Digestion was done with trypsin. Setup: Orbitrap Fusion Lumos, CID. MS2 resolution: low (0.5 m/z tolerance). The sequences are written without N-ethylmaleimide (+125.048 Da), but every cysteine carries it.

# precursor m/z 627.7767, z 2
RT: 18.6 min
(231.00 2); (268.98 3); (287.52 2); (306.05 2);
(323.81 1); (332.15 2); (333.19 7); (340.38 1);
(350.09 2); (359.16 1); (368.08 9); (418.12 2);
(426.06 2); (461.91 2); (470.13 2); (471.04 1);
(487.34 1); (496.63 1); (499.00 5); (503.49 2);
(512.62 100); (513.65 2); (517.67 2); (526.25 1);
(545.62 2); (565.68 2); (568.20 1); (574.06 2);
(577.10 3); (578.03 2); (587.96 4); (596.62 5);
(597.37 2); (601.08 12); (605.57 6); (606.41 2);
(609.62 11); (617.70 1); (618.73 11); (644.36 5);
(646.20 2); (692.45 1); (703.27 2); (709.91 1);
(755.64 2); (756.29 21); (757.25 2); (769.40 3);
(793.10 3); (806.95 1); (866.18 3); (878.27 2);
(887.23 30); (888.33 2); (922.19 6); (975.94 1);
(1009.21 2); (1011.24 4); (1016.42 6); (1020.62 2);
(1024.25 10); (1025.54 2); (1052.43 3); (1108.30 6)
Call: TEHMFFEGEK (prob. 98%)
Mass error: +0.1 ppm
Share of listed intensity explained: 63%
Cleavages seen: 7 of 9
Order not shown by the fragments: G8-E9
Peaks accounted for: 333.19: y3; 756.29: y6; 887.23: y7; 1024.25: y8; 512.62: y8(2+); 577.10: y9(2+); 368.08: b3; 499.00: b4; 793.10: b6; 922.19: b7; 1108.30: b9; 350.09: b3-H2O; 618.73: precursor-H2O(2+); 757.25: y6+i; 888.33: y7+i